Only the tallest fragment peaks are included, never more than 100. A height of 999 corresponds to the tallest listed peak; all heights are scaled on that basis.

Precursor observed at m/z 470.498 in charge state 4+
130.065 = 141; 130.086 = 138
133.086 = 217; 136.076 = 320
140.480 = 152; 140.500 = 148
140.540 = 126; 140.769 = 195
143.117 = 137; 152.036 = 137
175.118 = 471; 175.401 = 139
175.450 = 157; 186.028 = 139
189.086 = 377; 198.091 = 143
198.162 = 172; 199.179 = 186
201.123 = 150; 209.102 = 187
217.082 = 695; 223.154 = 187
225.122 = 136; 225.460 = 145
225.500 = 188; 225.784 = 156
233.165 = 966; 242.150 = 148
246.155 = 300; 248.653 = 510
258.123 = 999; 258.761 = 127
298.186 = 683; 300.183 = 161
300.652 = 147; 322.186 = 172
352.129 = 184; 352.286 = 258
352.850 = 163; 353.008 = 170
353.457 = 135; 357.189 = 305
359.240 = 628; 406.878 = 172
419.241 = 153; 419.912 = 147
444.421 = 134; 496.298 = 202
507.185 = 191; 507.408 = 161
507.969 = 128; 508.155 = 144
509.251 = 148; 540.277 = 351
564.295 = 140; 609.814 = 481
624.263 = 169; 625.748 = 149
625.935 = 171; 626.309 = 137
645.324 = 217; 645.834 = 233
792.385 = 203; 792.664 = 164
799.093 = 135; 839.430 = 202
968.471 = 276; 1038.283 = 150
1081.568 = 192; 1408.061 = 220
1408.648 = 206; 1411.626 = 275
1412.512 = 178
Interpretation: FLSELAHLEEDVHLAR
Match confidence: 99%
Modifications: none | Chemical formula: C84H131N23O26 | Calculated mass: 1877.9636 Da | Share of listed intensity explained: 34% | Bond coverage: 11 of 15 | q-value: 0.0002 | Protein's organism: Homo sapiens
What each peak is:
- y1, 175.118
- y2, 246.155
- y3, 359.240
- y4, 496.298
- y4++, 248.653
- y5++, 298.186
- y7, 839.430
- y8, 968.471
- y9, 1081.568
- y10++, 609.814
- y10+++, 406.878
- y11++, 645.324
- y14+++, 540.277
- a2, 233.165
- LAH internal, 322.186

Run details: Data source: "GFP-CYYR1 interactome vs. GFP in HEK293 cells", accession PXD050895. The biological material was derived from Homo sapiens. Sample details: strain: HEK293; material: cell lysate; extract: GFP-Trap affinity pull-down. Enzymatic digestion was performed using trypsin. Which instrument and fragmentation? Q Exactive HF-X and HCD.